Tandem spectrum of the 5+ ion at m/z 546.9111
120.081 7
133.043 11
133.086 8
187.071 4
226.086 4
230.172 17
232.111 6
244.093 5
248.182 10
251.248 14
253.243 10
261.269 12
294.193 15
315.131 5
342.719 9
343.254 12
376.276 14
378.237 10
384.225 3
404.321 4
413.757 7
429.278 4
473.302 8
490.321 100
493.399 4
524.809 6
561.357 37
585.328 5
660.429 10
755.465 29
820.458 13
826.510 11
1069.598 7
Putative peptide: [+229.1629]-IFPPAADQVATGTVTIVC[+57.0215]VANK[+229.1629] - 90%
Elemental formula: C117[13C]8H206N28[15N]2O35S
Calculated monoisotopic mass: 2729.5192 Da
Precursor error: -0.0 ppm
Bond coverage: 9 of 21
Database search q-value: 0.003
Measured neutral mass: 2729.519 Da
Annotated peaks:
120.081	imm. F
133.043	imm. C(cam)
187.071	AD internal
230.172	tag ion
244.093	DQ internal
315.131	ADQ internal
343.254	b1+
376.276	y1+
490.321	b2+
561.357	y3+
660.429	y4+
755.465	b5+
820.458	y5+
826.510	b6+
1069.598	b8+

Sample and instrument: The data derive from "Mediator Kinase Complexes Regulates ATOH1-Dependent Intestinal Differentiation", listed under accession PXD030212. The sample under study is from Mus musculus. Organoids lysed in NTEN buffer with protease/phosphatase inhibitors; immunoprecipitation with MED1, MED12, ARID1A or IgG on Protein A/G Dynabeads; TMT isobaric labelling; MS2 acquisition on Orbitrap Exploris 480. Digestion enzyme: trypsin. MS used: Orbitrap Exploris 480.